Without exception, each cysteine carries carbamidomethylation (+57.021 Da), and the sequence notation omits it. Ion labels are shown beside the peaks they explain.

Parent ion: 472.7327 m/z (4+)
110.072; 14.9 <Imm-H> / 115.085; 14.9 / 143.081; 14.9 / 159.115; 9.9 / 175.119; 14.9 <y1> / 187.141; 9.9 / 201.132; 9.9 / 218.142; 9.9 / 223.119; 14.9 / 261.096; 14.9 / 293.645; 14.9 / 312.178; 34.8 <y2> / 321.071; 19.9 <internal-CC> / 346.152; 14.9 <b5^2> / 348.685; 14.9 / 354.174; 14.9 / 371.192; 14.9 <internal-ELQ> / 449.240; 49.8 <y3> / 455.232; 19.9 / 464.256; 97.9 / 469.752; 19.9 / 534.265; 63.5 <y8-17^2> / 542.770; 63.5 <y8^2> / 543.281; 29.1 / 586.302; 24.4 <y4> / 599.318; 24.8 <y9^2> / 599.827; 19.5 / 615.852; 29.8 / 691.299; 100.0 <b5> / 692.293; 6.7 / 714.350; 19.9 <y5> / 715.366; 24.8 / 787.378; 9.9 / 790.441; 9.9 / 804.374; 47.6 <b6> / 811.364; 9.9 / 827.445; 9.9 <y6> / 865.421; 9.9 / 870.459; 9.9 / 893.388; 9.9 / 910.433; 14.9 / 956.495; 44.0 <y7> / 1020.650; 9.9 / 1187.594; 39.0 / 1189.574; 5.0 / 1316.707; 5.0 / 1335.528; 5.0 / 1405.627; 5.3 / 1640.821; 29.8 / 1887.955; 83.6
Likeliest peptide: KLCCELQELQHHHR (confidence 99%)
Modifications: only the fixed ones; Formula: C78H126N28O23S2; Monoisotopic mass: 1886.8992 Da; Precursor mass error: +1.3 ppm; Backbone bonds with an ion: 9 of 13; Observed mass: 1886.902 Da; Residues the ladder does not order: K1-E5

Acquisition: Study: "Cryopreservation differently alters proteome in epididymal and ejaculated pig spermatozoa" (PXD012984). Sample: Sus scrofa domesticus. Conditions of this sample: material: spermatozoa. Proteins were cut into peptides with trypsin. Acquired on TripleTOF 5600.